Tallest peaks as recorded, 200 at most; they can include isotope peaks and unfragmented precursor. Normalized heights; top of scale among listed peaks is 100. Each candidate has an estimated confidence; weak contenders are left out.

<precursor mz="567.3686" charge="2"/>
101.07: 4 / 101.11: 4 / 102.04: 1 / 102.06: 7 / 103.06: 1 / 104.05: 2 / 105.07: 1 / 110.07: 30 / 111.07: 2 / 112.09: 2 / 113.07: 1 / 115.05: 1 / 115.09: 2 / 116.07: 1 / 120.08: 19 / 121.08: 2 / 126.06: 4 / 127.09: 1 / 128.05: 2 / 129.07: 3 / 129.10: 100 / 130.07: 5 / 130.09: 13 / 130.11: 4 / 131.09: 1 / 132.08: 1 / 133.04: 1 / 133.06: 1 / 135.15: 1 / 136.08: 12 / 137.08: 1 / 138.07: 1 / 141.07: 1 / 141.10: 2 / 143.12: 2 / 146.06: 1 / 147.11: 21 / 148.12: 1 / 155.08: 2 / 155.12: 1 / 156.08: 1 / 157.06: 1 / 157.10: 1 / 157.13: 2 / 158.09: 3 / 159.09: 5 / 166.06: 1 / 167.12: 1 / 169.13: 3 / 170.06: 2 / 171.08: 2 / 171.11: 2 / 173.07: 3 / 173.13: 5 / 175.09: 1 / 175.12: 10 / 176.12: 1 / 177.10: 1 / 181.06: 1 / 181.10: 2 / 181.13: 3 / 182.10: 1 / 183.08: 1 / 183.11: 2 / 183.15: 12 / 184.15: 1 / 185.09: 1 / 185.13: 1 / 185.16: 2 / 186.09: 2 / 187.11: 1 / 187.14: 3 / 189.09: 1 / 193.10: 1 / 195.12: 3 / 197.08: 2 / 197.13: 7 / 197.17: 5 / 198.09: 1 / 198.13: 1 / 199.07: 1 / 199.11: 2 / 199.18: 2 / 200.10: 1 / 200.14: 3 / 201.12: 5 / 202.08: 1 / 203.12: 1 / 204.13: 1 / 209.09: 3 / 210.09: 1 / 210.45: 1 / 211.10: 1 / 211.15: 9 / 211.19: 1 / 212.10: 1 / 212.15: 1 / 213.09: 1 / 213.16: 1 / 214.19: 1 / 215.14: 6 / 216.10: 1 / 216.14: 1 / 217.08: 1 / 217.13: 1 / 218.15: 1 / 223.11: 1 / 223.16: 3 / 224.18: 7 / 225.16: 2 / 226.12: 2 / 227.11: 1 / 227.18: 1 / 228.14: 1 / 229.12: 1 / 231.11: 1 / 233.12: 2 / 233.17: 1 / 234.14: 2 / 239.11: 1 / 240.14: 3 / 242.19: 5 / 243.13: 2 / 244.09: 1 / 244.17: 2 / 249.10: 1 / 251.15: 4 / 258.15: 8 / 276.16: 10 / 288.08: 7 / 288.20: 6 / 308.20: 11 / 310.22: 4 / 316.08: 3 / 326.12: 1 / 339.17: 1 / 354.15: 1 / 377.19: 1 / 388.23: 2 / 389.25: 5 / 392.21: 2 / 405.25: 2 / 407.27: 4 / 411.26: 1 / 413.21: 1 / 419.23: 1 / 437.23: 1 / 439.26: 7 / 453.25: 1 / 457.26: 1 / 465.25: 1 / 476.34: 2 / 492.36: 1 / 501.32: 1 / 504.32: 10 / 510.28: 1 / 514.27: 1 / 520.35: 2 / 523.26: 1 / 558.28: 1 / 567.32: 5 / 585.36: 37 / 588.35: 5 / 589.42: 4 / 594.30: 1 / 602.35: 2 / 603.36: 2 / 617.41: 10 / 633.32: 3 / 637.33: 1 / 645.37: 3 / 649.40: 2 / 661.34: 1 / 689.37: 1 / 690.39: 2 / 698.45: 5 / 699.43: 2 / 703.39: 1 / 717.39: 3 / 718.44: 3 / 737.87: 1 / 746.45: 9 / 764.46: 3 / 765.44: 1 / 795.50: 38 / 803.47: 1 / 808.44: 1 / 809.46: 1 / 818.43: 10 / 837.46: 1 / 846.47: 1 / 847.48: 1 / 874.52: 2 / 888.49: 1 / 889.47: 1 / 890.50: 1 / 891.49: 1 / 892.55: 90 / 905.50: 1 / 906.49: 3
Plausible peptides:
* KLPPLPVIEK: 99%
Backbone bonds with an ion: 7 of 9
Matched peaks: a1 101.11; imm. E 102.06; y1-H2O 129.10; y1-NH3 130.09; y1-H2O iso1 130.11; y1 147.11; y1 iso1 148.12; a2 214.19; b2-H2O 224.18; b2-NH3 225.16; b2 242.19; y2-H2O 258.15; y2 276.16; int. LPP 308.20; int. LPV 310.22; y3 389.25; int. PPLP 405.25; int. PLPV 407.27; int. PVIE 439.26; int. PPLPV 504.32; int. PLPVI 520.35; y5 585.36; int. PLPVIE 649.40; y6 698.45; y7 795.50; y8 892.55

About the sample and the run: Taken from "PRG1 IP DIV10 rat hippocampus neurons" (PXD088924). Organism: Rattus norvegicus. Recorded for this sample: material: primary hippocampal neurons, immunoprecipitate; time: 10 days in vitro. Protease for the digest: trypsin. For these measurements the instrument was Q Exactive HF-X. Note that fragments of known charge are reported as if singly charged.